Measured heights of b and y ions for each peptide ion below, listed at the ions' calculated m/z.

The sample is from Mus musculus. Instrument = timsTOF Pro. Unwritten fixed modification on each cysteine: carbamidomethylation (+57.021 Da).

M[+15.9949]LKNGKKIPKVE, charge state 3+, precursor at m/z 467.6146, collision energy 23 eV
344.694 10 b6^2
357.231 22 y6^2
375.224 7 y3
389.222 18 b3
408.742 35 b7^2
421.279 10 y7^2
449.790 10 y8^2
465.284 51 b8^2
472.277 100 y4
503.265 11 b4
506.811 17 y9^2
513.810 10 b9^2
560.286 21 b5
570.859 56 y10^2
577.858 55 b10^2
585.361 59 y5
627.392 51 b11^2
627.401 38 y11^2
688.381 23 b6
713.456 38 y6
816.476 12 b7
841.551 8 y7
898.572 3 y8
929.560 9 b8
1012.615 8 y9

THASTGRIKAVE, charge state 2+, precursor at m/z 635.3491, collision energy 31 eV
498.231 62 b5
715.446 63 y6
873.515 31 y8
952.532 51 b9
960.547 100 y9
1031.584 27 y10

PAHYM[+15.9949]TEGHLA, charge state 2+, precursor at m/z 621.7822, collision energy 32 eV
340.198 17 y3
397.219 19 y4
526.262 95 y5
616.255 17 b5
627.310 59 y6
717.302 84 b6
774.345 83 y7
903.367 95 b8
937.408 100 y8
1040.425 72 b9

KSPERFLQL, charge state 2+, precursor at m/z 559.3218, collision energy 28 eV
520.313 23 y4
676.414 21 y5
745.399 23 b6
805.457 17 y6
858.483 22 b7
902.509 100 y7
989.541 42 y8

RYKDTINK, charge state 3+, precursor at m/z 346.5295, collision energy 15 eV
320.172 100 b2
332.674 67 b5^2
374.240 53 y3
389.216 72 b6^2
446.238 73 b7^2
448.267 54 b3
475.287 52 y4
563.294 93 b4
590.314 55 y5
664.341 74 b5
777.425 60 b6
881.473 19 y7

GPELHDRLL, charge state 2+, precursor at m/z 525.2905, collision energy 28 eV
397.208 19 b4
401.287 33 y3
516.314 34 y4
534.267 11 b5
649.294 14 b6
653.373 100 y5
766.457 74 y6
805.395 10 b7
895.500 25 y7
918.479 10 b8

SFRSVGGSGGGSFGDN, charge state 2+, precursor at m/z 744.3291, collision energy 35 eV
305.109 78 y3
391.209 74 b3
452.178 94 y4
478.241 71 b4
539.210 53 y5
577.309 100 b5
596.231 77 y6
634.331 76 b6
653.253 47 y7
691.352 58 b7
710.274 37 y8
778.384 59 b8
797.306 68 y9
835.406 68 b9
854.328 65 y10
892.427 86 b10
911.349 35 y11
949.449 50 b11
1036.481 59 b12

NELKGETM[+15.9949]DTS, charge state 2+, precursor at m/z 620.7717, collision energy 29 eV
357.177 23 b3
485.272 100 b4
671.336 52 b6
756.272 26 y7
884.367 54 y8
997.451 65 y9
1034.446 49 b9

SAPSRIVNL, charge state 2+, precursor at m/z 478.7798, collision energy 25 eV
345.213 9 y3
499.262 33 b5
612.346 13 b6
614.398 20 y5
701.430 37 y6
711.415 28 b7
798.483 100 y7
825.458 18 b8
869.520 21 y8

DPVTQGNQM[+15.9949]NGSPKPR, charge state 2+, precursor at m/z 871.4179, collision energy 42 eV
413.203 56 b4
497.319 89 y4
541.262 95 b5
584.352 100 y5
598.283 63 b6
641.373 65 y6
712.326 49 b7
755.416 63 y7
840.385 14 b8
987.420 75 b9

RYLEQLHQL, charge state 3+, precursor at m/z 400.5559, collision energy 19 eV
320.172 46 b2
397.219 11 y3
433.256 91 b3
470.754 98 b7^2
510.303 47 y4
534.783 79 b8^2
562.298 89 b4
638.362 100 y5
690.357 54 b5
767.405 43 y6
803.441 43 b6

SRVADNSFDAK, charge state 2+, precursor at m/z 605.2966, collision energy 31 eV
333.177 94 y3
414.246 85 b4
529.273 55 b5
643.316 100 b6
681.320 50 y6
730.348 44 b7
796.347 27 y7
867.384 79 y8
877.416 68 b8
966.453 20 y9
992.443 61 b9
1063.480 9 b10

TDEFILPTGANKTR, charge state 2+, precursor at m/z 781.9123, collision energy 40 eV
346.124 46 b3
404.262 27 y3
493.193 62 b4
518.305 17 y4
589.342 30 y5
606.277 68 b5
646.363 17 y6
719.361 26 b6
747.411 40 y7
816.414 15 b7
844.464 100 y8
957.548 61 y9
1070.632 76 y10

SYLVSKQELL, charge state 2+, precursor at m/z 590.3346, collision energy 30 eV
364.187 64 b3
374.229 17 y3
463.255 48 b4
502.287 18 y4
550.287 4 b5
630.382 39 y5
678.382 16 b6
717.414 88 y6
806.441 14 b7
816.483 100 y7
929.567 49 y8
935.483 63 b8
1048.567 10 b9
1092.630 13 y9